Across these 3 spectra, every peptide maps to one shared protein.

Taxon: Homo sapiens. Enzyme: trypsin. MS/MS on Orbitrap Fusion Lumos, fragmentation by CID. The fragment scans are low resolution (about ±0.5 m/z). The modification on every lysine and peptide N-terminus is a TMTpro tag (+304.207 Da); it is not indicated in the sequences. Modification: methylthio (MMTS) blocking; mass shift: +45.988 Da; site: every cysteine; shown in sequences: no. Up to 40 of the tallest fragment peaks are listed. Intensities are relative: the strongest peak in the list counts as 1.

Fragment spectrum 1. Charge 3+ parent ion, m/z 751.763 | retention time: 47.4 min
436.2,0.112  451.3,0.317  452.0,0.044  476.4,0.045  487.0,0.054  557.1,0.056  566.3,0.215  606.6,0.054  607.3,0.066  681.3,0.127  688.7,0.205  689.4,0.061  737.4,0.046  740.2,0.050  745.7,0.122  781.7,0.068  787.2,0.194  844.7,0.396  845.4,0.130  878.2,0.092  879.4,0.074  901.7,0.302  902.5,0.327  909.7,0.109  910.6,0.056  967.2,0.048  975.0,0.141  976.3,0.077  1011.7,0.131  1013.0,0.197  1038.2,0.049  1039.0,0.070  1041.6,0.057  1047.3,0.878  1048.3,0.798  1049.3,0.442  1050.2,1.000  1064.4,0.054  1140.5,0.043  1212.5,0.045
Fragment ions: {"y(1)": 451.3, "y(2)": 566.3, "y(3)": 681.3, "y(6)++": 688.7, "y(9)++": 845.4, "y(10)++": 909.7, "b(1)": 436.2, "b(6)": 1041.6, "b(7)": 1140.5, "b(8)++": 787.2, "b(9)++": 844.7, "b(10)++": 902.5, "p-H2O+++": 745.7}
What it could be:
- MQQSVYVKDDK [high, 99%]

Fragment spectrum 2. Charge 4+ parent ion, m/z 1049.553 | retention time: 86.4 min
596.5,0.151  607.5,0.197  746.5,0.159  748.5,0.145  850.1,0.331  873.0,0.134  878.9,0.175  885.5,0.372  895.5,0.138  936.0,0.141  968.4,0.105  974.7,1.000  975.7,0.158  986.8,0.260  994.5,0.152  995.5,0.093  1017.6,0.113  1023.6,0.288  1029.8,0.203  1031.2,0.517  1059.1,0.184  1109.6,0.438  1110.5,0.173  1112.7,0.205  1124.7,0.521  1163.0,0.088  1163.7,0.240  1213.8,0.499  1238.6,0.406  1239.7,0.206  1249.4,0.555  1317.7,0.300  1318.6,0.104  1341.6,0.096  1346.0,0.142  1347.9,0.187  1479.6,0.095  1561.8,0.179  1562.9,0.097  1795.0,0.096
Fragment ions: {"y(2)": 607.5, "y(6)": 1017.6, "y(8)++": 596.5, "y(11)++": 746.5, "y(15)++": 974.7, "y(16)++": 1031.2, "y(17)++": 1112.7, "y(18)++": 1163.0, "y(19)++": 1213.8, "y(20)++": 1249.4, "y(21)++": 1317.7, "y(21)+++": 878.9, "y(24)++": 1479.6, "y(25)+++": 1029.8, "b(4)": 748.5, "b(5)": 895.5, "b(6)": 994.5, "b(7)": 1109.6, "b(8)": 1238.6, "b(11)": 1561.8, "b(12)++": 850.1, "b(13)++": 885.5, "b(14)++": 936.0, "b(17)++": 1124.7, "b(30)++": 1795.0, "b(16)-H2O++": 1059.1, "y(24)+++ or b(15)++": 986.8, "b(6) isotope": 995.5, "b(7) isotope": 1110.5, "b(8) isotope": 1239.7, "b(11) isotope": 1562.9}
What it could be:
- TENVFVDEPLIHATTYIPLMDNADSSPVVDKR [high, 99%]

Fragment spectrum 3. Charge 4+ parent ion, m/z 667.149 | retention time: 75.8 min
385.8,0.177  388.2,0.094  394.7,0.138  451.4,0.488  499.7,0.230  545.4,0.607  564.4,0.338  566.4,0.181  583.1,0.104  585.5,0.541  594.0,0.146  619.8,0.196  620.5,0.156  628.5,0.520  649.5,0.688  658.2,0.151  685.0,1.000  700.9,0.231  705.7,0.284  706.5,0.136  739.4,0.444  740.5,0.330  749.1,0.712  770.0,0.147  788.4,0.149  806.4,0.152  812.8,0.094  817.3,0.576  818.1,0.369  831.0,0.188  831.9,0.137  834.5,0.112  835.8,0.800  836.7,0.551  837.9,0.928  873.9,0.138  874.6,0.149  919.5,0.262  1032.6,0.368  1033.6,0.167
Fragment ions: {"y(1)": 451.4, "y(2)": 566.4, "y(4)++": 564.4, "y(5)++": 628.5, "y(6)++": 685.0, "y(7)++": 749.1, "y(8)++": 817.3, "y(8)+++": 545.4, "y(9)++": 873.9, "b(5)": 806.4, "b(6)": 919.5, "b(7)": 1032.6, "b(8)++": 585.5, "b(9)++": 649.5, "b(11)++": 770.0, "b(12)++": 834.5, "b(13)+++": 700.9, "b(14)+++": 739.4, "b(5)-H2O": 788.4, "y(7)+++ or y(3)++": 499.7, "b(7) isotope": 1033.6}
What it could be:
- GELTTLIHQLQEKDK [high, 99%]

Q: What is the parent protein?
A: Kinectin (KTN1, Q86UP2).

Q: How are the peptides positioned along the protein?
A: TENVFVDEPLIHATTYIPLMDNADSSPVVDKR (218-249), GELTTLIHQLQEKDK (325-339), MQQSVYVKDDK (671-681).

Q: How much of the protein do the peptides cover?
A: Of the 1357 residues in the protein, the peptides cover 58, or 4%.